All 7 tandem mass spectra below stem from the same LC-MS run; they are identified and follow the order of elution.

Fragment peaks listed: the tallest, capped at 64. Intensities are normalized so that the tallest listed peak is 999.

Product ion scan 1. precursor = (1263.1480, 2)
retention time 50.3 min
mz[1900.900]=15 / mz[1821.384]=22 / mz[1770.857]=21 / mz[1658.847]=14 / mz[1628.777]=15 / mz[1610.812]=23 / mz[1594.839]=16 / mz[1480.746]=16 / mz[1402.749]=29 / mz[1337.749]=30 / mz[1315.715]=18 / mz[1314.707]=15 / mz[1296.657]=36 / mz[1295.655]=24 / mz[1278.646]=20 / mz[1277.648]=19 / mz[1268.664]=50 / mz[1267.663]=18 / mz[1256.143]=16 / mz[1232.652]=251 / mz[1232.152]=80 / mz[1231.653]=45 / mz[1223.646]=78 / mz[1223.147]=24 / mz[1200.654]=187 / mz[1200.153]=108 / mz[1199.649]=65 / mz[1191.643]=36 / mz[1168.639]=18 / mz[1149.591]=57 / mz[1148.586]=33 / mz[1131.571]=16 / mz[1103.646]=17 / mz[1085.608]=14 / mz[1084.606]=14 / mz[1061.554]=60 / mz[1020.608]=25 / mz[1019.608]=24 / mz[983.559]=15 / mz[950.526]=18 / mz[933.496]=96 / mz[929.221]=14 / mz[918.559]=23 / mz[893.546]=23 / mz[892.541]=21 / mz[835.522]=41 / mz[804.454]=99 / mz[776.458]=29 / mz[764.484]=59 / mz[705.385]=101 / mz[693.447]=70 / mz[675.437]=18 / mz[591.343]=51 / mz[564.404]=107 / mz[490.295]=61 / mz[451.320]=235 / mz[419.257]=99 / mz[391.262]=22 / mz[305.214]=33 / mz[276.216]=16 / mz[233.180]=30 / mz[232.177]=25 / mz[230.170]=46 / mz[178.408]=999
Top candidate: (+304.21)-NATNVEQSFM(+15.99)TM(+15.99)AAEIK(+304.21)
Confidence in the match: near certain
Precursor error: +0.6 ppm
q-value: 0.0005
Protein: Ras-related protein Rab-1A (RAB1A, P62820)
Species: Homo sapiens
Assignments: y1 = 451.320, y2 = 564.404, y3 = 693.447, y4 = 764.484, y5 = 835.522, b1 = 419.257, b2 = 490.295, b3 = 591.343, b4 = 705.385, b5 = 804.454, b6 = 933.496, b7 = 1061.554, b8 = 1148.586, b9 = 1295.655, y3-H2O = 675.437, y6-CH4SO = 918.559, y7-CH4SO = 1019.608, b8-NH3 = 1131.571, b9-H2O = 1277.648, a1 = 391.262, a5 = 776.458, a9 = 1267.663, tag ion = 305.214, y7-CH4SO M+1 = 1020.608, b9-H2O M+1 = 1278.646, b9 M+1 = 1296.657

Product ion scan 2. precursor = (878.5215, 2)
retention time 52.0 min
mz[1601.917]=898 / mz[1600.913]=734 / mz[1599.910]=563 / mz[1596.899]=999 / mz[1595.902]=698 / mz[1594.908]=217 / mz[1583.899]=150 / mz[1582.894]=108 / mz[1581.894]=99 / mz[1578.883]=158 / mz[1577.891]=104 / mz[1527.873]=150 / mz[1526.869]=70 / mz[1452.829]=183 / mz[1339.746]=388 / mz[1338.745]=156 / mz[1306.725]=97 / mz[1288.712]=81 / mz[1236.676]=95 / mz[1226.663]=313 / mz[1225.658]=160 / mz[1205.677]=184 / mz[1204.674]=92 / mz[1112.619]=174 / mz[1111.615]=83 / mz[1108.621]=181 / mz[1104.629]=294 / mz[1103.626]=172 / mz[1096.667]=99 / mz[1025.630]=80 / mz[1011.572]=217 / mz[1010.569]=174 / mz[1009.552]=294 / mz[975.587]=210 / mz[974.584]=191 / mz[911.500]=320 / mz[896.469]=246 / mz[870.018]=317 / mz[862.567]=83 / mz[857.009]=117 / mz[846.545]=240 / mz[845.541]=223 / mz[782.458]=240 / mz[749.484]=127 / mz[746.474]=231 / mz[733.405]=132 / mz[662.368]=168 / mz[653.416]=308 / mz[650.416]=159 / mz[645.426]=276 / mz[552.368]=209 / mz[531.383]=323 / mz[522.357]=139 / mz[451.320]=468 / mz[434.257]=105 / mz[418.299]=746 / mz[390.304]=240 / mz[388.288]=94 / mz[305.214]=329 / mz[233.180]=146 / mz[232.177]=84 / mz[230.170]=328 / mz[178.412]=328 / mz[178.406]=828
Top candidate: (+304.21)-LLNTVEETTK(+304.21)
Confidence in the match: near certain
Precursor error: +0.5 ppm
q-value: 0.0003
Protein: Kinesin-like protein KIF11 (KIF11, P52732)
Species: Homo sapiens
Assignments: y1 = 451.320, y2 = 552.368, y3 = 653.416, y4 = 782.458, y5 = 911.500, y6 = 1010.569, y7 = 1111.615, y8 = 1225.658, y9 = 1338.745, b1 = 418.299, b2 = 531.383, b3 = 645.426, b4 = 746.474, b5 = 845.541, b6 = 974.584, b7 = 1103.626, b8 = 1204.674, a1 = 390.304, tag ion = 305.214, b5 M+1 = 846.545, b6 M+1 = 975.587, y6 M+1 = 1011.572
Probable co-eluting peptide: (+304.21)-EIDAYIVQAK(+304.21) (2+), giving y2 = 522.357, y3 = 650.416, b3 = 662.368, b4 = 733.405, y4 = 749.484, y5 = 862.567, b5 = 896.469, b6 = 1009.552, y6 = 1025.630, y7 = 1096.667, b7 = 1108.621, b8 = 1236.676

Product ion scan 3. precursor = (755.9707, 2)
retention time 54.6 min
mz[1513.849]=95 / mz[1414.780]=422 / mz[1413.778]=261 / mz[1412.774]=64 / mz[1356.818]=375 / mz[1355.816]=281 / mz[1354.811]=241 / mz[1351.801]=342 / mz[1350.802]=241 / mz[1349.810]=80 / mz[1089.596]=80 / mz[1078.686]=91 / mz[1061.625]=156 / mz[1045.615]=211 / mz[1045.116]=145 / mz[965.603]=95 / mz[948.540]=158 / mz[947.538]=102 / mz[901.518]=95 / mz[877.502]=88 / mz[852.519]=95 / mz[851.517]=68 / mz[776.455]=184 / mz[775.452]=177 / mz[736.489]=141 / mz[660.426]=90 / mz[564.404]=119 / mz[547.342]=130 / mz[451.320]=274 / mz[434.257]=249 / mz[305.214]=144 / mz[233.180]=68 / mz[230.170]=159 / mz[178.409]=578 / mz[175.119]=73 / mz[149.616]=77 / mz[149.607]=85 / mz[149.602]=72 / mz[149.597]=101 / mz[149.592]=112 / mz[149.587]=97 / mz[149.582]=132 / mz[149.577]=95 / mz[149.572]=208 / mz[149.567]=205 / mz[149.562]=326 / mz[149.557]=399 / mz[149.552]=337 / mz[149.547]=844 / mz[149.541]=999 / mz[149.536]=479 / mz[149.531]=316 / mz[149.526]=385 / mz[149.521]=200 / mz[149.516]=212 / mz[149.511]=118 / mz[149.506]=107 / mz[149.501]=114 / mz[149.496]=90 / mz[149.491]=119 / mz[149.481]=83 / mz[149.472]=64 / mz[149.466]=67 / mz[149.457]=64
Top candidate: (+304.21)-EILDTALK(+304.21)
Confidence in the match: very likely
Precursor error: +0.3 ppm
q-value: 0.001
Protein: Serine palmitoyltransferase 2 (SPTLC2, O15270)
Species: Homo sapiens
Assignments: y1 = 451.320, y2 = 564.404, y4 = 736.489, y5 = 851.517, b1 = 434.257, b2 = 547.342, b3 = 660.426, b4 = 775.452, b6 = 947.538, tag ion = 305.214

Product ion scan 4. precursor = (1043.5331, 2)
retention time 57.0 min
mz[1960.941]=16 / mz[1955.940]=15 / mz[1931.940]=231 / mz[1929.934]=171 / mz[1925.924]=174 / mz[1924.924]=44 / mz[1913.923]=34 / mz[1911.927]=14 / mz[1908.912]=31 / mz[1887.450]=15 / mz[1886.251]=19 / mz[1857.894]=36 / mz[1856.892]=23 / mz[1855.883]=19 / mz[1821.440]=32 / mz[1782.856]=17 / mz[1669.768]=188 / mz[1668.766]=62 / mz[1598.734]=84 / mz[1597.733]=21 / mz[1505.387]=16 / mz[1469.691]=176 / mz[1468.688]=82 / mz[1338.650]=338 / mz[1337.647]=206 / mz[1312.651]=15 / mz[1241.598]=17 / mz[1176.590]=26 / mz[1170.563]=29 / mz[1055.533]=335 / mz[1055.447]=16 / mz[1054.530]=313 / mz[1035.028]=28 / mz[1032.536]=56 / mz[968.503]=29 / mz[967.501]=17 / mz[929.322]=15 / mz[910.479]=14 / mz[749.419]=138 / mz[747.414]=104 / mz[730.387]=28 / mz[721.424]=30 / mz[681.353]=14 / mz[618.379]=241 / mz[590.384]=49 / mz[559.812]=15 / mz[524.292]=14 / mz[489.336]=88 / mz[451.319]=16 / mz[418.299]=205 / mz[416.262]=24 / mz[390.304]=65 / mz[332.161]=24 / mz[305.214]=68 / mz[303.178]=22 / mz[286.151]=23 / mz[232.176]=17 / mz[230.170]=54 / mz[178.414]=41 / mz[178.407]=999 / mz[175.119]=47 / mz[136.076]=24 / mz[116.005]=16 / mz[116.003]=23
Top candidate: (+304.21)-LAEMPADSGYPAYLGAR
Confidence in the match: near certain
Precursor error: -0.4 ppm
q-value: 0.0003
Protein: V-type proton ATPase catalytic subunit A (ATP6V1A, P38606)
Species: Homo sapiens
Assignments: y1 = 175.119, y3 = 303.178, y4 = 416.262, y7 = 747.414, y8 = 910.479, y9 = 967.501, y10 = 1054.530, y13 = 1337.647, y14 = 1468.688, y15 = 1597.733, y16 = 1668.766, b1 = 418.299, b2 = 489.336, b3 = 618.379, b4 = 749.419, b7 = 1032.536, b9 = 1176.590, y3-NH3 = 286.151, y7-NH3 = 730.387, a1 = 390.304, a3 = 590.384, a4 = 721.424, p-NH3++ = 1035.028, internal YPA = 332.161, Y immonium = 136.076, tag ion = 305.214, y10 M+1 = 1055.533, y13 M+1 = 1338.650

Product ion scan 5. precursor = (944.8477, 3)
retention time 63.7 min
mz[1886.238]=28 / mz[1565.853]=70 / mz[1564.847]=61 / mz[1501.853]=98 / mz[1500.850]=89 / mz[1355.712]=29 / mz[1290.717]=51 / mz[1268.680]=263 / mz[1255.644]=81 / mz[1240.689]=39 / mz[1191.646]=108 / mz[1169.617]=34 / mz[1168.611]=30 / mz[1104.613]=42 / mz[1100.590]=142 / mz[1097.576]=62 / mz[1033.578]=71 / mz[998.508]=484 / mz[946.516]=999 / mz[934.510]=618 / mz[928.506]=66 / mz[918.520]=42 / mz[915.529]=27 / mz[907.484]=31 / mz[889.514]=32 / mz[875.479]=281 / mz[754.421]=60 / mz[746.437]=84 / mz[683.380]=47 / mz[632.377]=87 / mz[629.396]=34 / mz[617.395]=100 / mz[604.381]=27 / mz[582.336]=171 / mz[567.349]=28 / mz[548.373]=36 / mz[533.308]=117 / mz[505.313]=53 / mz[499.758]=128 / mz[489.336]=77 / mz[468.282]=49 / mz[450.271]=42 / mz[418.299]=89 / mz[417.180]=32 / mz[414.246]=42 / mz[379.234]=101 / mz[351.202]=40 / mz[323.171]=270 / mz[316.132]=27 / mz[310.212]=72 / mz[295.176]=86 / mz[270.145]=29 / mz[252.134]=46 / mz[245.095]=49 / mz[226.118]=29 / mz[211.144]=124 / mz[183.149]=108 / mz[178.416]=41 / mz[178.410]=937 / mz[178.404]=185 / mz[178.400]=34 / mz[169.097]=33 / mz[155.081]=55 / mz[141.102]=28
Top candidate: (+304.21)-LAQEEAPGPAPLVSAVPM(+15.99)ATPAPAAR
Confidence in the match: near certain
Precursor error: +1.3 ppm
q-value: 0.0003
Protein: Calmodulin-regulated spectrin-associated protein 3 (CAMSAP3, Q9P1Y5)
Species: Homo sapiens
Assignments: y4 = 414.246, y6 = 582.336, y7 = 683.380, y8 = 754.421, y10 = 998.508, y10++ = 499.758, y11 = 1097.576, y12 = 1168.611, y13 = 1255.644, y16 = 1564.847, b1 = 418.299, b2 = 489.336, b3 = 617.395, b4 = 746.437, b5 = 875.479, b6 = 946.516, b8 = 1100.590, b10 = 1268.680, y10-CH4SO = 934.510, y11-CH4SO = 1033.578, y12-CH4SO = 1104.613, y13-CH4SO = 1191.646, y14-CH4SO = 1290.717, y16-CH4SO = 1500.850, b6-H2O = 928.506, a6 = 918.520, a10 = 1240.689, internal AP-CO = 141.102, internal PG = 155.081, internal AP = 169.097, internal PL-CO = 183.149, internal PL = 211.144, internal APG = 226.118, internal PM(+15.99) = 245.095, internal PGP = 252.134, internal ATP = 270.145, internal PLV = 310.212, internal PM(+15.99)A = 316.132, internal APGP = 323.171, internal PAPL = 379.234, internal PM(+15.99)AT = 417.180, internal PLVSA = 468.282, internal PGPAPL = 533.308, internal PLVSAV = 567.349, y12 M+1 = 1169.617, y16-CH4SO M+1 = 1501.853, y16 M+1 = 1565.853

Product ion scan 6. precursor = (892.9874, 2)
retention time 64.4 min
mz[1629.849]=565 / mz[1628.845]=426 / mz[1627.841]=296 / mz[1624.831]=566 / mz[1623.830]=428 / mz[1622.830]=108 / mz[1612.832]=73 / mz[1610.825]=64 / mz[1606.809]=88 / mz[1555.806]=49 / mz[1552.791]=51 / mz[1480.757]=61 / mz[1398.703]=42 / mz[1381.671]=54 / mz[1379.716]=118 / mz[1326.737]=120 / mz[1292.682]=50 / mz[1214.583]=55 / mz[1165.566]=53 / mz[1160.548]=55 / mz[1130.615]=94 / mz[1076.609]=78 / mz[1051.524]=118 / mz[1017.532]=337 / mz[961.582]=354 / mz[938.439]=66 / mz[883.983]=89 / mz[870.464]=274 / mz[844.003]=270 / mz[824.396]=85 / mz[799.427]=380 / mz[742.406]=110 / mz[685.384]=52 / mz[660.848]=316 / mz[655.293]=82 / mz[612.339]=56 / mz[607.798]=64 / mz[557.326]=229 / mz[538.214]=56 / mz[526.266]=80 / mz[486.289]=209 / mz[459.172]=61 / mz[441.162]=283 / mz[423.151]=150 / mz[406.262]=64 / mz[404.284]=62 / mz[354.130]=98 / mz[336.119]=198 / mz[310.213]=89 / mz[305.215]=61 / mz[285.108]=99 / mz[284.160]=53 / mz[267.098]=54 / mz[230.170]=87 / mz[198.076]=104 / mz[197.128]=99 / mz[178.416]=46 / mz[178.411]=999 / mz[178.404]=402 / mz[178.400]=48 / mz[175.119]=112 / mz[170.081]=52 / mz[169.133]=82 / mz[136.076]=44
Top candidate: (+304.21)-TSSEDNLYLAVLR
Confidence in the match: very likely
Precursor error: -2.1 ppm
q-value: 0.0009
Protein: Isoform 4 of Plectin (PLEC, Q15149-4)
Species: Homo sapiens
Assignments: y1 = 175.119, y8 = 961.582, y9 = 1076.609, y11 = 1292.682, y12 = 1379.716, b1 = 406.262, b5 = 824.396, b6 = 938.439, b7 = 1051.524, b8 = 1214.583, b10 = 1398.703, b10-NH3 = 1381.671, b11-NH3 = 1480.757, p-H2O++ = 883.983, Y immonium = 136.076, tag ion = 305.215

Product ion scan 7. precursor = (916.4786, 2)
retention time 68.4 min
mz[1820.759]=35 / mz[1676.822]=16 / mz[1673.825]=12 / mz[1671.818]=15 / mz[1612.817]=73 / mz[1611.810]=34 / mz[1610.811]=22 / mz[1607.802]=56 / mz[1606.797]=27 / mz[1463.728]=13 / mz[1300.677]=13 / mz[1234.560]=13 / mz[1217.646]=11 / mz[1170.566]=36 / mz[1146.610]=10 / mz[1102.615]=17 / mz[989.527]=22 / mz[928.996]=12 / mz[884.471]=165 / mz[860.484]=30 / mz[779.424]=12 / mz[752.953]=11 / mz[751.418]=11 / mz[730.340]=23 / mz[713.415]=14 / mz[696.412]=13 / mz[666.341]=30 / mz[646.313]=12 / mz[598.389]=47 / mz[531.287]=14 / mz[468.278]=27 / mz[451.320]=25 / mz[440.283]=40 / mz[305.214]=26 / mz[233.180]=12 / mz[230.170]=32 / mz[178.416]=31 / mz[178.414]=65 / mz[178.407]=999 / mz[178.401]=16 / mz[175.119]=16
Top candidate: (+304.21)-YM(+15.99)DIEFDFK(+304.21)
Confidence in the match: very likely
Precursor error: +3.7 ppm
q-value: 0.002
Assignments: y1 = 451.320, y2 = 598.389, y3 = 713.415, y4 = 860.484, y5 = 989.527, y6 = 1102.615, y7 = 1217.646, b1 = 468.278, b3 = 730.340, b7 = 1234.560, y8-CH4SO = 1300.677, b3-CH4SO = 666.341, b4-CH4SO = 779.424, b7-CH4SO = 1170.566, a1 = 440.283, p-CH4SO++ = 884.471, tag ion = 305.214

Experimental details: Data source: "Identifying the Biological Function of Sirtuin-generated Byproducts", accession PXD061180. In terms of species, the sample is from Homo sapiens. The protease here was trypsin. Spectra were acquired by HCD fragmentation; the instrument was Orbitrap Fusion Lumos.